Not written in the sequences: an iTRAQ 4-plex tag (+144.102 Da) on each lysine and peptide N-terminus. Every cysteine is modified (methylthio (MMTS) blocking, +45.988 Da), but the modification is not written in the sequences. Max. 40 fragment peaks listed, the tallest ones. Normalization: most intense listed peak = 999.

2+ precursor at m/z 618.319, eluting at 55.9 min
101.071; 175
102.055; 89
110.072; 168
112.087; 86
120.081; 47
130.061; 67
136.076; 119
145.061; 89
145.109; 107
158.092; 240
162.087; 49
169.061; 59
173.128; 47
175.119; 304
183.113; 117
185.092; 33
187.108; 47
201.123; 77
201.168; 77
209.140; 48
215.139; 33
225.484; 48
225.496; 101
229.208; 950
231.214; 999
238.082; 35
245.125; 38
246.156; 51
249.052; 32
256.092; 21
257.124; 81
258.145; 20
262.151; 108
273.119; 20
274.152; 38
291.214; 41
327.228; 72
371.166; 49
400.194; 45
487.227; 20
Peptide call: EGSSIGAIDSR (prob. 0.50)
Precursor neutral mass: 1234.623 Da
Peak identities: 102.055 (Imm-E) | 112.087 (Imm-R-NH3) | 145.109 (intact tag) | 158.092 (y1-NH3) | 175.119 (y1) | 245.125 (y2-NH3) | 246.156 (a1) | 262.151 (y2) | 274.152 (b1) | 400.194 (b3-H2O) | 487.227 (b4-H2O)

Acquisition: Source species: Mus musculus. Sample details: strain: 129S1 background; material: striatal synaptosomes; itraq channels: wild type and Igf2 enhancer knockout striatum pools. The digestion used trypsin. Acquisition instrument: Q Exactive.